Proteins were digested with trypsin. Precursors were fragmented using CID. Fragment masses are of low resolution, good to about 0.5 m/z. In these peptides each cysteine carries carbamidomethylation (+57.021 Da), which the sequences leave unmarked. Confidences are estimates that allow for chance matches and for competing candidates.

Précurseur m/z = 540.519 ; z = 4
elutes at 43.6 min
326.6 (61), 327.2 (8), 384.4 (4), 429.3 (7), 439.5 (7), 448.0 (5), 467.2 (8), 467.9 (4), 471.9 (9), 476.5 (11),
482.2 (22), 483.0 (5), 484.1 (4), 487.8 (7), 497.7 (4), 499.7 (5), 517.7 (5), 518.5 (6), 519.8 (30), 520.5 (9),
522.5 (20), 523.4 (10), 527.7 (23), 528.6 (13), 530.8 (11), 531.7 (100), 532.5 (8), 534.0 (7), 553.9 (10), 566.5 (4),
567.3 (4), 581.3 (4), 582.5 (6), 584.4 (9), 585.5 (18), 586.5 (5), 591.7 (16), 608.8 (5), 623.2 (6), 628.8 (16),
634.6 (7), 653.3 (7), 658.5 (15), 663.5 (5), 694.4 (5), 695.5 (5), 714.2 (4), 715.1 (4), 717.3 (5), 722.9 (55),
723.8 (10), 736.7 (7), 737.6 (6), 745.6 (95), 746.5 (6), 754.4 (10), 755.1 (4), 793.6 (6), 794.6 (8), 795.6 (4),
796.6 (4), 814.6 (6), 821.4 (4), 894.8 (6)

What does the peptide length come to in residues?
Peptide length = 18 residues.

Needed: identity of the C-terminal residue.
R, that is, arginine.

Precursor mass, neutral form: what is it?
2158.047 Da, from (m/z − 1.00728) × 4.

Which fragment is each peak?
745.6 [b13-H2O++]; 326.6 [y5++]; 722.9 [y12++]; 591.7 [y15+++]; 658.5 [y11++]; 476.5 [y8++ or y12-H2O+++]; 553.9 [y14+++]; 754.4 [b13++]; 429.3 [y3]

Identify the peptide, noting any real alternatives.
QEENTIEVVR[Label:13C(6)15N(4)]PSDSK[Label:13C(6)15N(2)]EDR[Label:13C(6)15N(4)]
Probability: 99%

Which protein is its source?
Large ribosomal subunit protein uL6 (rplF, A6QJ77), residues 45 to 62.